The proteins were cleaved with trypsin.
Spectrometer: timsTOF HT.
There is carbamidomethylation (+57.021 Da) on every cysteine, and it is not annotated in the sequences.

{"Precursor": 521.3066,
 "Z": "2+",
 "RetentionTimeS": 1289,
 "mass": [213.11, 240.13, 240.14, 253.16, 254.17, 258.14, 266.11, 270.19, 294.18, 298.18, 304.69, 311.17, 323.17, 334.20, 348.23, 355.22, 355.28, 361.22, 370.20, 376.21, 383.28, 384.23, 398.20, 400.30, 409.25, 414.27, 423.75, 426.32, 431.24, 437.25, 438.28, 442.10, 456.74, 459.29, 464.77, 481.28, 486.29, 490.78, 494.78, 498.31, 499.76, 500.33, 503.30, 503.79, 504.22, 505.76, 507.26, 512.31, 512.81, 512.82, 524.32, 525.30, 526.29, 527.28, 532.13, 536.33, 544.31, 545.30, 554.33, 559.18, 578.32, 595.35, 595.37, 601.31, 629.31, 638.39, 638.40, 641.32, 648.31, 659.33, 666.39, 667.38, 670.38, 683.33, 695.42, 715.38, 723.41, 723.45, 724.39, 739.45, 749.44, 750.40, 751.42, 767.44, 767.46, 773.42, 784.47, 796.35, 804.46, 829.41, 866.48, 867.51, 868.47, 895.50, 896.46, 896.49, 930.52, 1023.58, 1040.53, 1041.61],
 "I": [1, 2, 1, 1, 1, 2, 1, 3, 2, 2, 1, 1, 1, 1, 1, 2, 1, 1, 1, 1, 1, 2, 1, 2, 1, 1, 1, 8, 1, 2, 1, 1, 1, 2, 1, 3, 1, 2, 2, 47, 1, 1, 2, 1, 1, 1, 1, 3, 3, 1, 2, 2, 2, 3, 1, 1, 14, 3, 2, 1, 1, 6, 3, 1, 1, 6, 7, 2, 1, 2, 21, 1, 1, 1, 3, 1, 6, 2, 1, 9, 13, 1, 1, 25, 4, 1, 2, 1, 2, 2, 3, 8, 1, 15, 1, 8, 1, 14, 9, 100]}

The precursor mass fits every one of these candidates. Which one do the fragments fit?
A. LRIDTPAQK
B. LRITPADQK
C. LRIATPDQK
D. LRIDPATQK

D, namely LRIDPATQK. For the b and y ions, the match counts are 9 for A, 7 for B, 7 for C and 12 for D.

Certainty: firm, 99%
Assignments:
1041.61  precursor
498.31  b4
767.44  b7
666.39  b6
895.50  b8
544.31  y5
749.44  b7-H2O
739.45  a7
867.51  a8
638.40  a6
595.35  b5
481.28  b4-NH3
270.19  b2
527.28  y5-NH3
526.29  y5-H2O
258.14  y2-NH3
659.33  y6
641.32  y6-H2O
298.18  b5²⁺
384.23  b7²⁺
355.28  a3
578.32  b5-NH3
383.28  b3
464.77  y8²⁺